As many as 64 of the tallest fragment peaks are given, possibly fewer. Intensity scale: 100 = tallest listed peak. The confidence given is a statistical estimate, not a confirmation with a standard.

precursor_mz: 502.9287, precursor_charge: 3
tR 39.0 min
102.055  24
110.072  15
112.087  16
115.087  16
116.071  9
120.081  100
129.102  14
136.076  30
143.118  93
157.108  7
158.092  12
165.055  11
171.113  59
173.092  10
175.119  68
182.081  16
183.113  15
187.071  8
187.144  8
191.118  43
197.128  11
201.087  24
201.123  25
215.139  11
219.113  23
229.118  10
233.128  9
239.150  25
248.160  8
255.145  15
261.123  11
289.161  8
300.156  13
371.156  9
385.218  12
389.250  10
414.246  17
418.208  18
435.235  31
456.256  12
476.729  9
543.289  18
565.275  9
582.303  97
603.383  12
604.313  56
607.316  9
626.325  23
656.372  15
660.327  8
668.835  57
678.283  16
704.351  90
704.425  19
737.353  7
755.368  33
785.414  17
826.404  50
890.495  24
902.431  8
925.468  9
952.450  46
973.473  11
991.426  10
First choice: VAEVRPSADFPYR
Conf.: firm
Formula: C68H103N19O20
Calculated monoisotopic mass: 1505.7627 Da
Mass error: +1.1 ppm
Matched intensity: 64%
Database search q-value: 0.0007
Protein match: Uncharacterized protein (Synpcc7942_1946, Q31LU3)
Taxon: Synechococcus elongatus
Precursor neutral mass: 1505.764 Da
Stretches of unproven order: V4-R5, P6-D9, P11-Y12
What each peak is:
102.055  24 "imm E"
110.072  15 "?"
112.087  16 "imm R-NH3"
115.087  16 "?"
116.071  9 "?"
120.081  100 "imm F"
129.102  14 "?"
136.076  30 "imm Y"
143.118  93 "a2"
157.108  7 "y1-H2O"
158.092  12 "y1-NH3"
165.055  11 "?"
171.113  59 "b2"
173.092  10 "internal AE-CO"
175.119  68 "y1"
182.081  16 "?"
183.113  15 "?"
187.071  8 "internal AD"
187.144  8 "?"
191.118  43 "?"
197.128  11 "?"
201.087  24 "internal AE"
201.123  25 "internal EV-CO"
215.139  11 "?"
219.113  23 "?"
229.118  10 "internal EV"
233.128  9 "internal PY-CO"
239.150  25 "?"
248.160  8 "?"
255.145  15 "?"
261.123  11 "internal PY"
289.161  8 "?"
300.156  13 "b3"
371.156  9 "internal PSAD"
385.218  12 "internal EVR"
389.250  10 "?"
414.246  17 "?"
418.208  18 "y3-NH3"
435.235  31 "y3"
456.256  12 "internal AEVR"
476.729  9 "y8++"
543.289  18 "?"
565.275  9 "y4-NH3"
582.303  97 "y4"
603.383  12 "?"
604.313  56 "y10++"
607.316  9 "?"
626.325  23 "?"
656.372  15 "?"
660.327  8 "y11-NH3++"
668.835  57 "y11++"
678.283  16 "?"
704.351  90 "y12++"
704.425  19 "?"
737.353  7 "?"
755.368  33 "?"
785.414  17 "?"
826.404  50 "?"
890.495  24 "?"
902.431  8 "?"
925.468  9 "b9"
952.450  46 "y8"
973.473  11 "?"
991.426  10 "?"

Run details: Sample from Synechococcus elongatus PCC 7942 = FACHB-805. Recorded for this sample: strain: PCC 7942; material: isolated thylakoid membranes; genotype: wild type; medium: BG11; treatment: growth light (40 µmol photons m-2 s-1); time: 14 days. The protease used was trypsin. Source instrument: Q Exactive.